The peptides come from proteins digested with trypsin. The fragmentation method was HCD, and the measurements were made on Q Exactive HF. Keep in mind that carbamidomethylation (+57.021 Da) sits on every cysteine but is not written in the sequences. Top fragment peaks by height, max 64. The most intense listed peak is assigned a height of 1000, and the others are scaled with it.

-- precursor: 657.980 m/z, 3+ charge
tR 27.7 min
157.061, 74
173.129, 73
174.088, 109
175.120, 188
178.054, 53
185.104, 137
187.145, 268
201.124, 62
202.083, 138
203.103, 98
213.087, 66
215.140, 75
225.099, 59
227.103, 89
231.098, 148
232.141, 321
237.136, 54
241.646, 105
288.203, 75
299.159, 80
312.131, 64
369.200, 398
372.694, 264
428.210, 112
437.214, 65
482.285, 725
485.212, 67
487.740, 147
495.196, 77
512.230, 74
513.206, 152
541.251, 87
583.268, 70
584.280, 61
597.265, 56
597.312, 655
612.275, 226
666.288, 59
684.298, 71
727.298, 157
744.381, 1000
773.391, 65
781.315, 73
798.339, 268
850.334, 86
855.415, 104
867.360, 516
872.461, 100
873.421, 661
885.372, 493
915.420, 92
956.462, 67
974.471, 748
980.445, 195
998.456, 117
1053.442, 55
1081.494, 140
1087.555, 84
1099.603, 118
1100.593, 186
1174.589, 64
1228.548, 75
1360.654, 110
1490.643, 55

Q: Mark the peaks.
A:
ion	m/z
y6	744.381
y8	974.471
y4	482.285
y7	873.421
y5	597.312
b9-H2O	867.360
b9	885.372
y3	369.200
y2	232.141
internal LT-CO	187.145
b8	798.339
y6++	372.694
b6	612.275
b10-H2O	980.445
y1	175.120
b7	727.298
b5	513.206
internal TE	231.098
y8++	487.740
b11-H2O	1081.494
b2	202.083
y3++	185.104
b10	998.456
y7-H2O++	428.210
y12	1360.654
a2	174.088
y4++	241.646
y7-H2O	855.415
internal TE-CO	203.103
b11-H2O++	541.251
y9	1087.555
y5++	299.159
b5-H2O	495.196
internal LT	215.140
b12	1228.548
internal SL-CO	173.129
b8-NH3	781.315
y8-H2O	956.462
a5	485.212
internal TE-H2O	213.087
y7++	437.214
y10	1174.589
internal SSH	312.131
internal SL	201.124
a6	584.280
internal SH	225.099
b14	1490.643
internal HV	237.136

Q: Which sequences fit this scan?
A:
* NSSSHVDASLTEFDLHGR (high)

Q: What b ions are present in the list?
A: b2, b5, b6, b7, b8, b9, b10, b12 and b14.

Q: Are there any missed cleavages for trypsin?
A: No, none.

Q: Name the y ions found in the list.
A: y1, y2, y3, y4, y5, y6, y7, y8, y9, y10 and y12.